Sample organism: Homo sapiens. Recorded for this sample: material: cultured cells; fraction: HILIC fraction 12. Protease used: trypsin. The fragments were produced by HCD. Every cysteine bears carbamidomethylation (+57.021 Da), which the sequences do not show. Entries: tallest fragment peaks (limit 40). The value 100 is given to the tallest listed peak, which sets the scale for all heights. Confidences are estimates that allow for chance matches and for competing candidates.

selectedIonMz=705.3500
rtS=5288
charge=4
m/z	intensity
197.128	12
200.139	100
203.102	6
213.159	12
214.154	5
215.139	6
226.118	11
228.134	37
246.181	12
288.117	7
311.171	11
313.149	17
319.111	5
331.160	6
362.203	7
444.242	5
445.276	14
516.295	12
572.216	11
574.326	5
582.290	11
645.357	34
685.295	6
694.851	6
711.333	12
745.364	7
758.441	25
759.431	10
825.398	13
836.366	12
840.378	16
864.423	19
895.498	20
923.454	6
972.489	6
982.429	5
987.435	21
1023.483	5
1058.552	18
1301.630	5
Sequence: NLTEGLKESPVCTSGWYHLAEAQVK as its M+1 isotope, 0.90
Monoisotopic mass: 2816.3803 Da | Measured neutral mass: 2817.371 Da (M+1 peak) | Order not shown by the fragments: N1-L2, T3-S9, P10-V11, C12-T13, S14-W16, A22-Q23, V24-K25
Fragment annotation: 197.128 [int PV], 200.139 [a2], 215.139 [int LT], 228.134 [b2], 246.181 [y2], 288.117 [int TEG], 311.171 [b3-H2O], 445.276 [y4], 574.326 [y5], 645.357 [y6], 694.851 [y12^2], 758.441 [y7], 825.398 [y14^2], 895.498 [y8], 923.454 [y16^2], 972.489 [b9], 1058.552 [y9]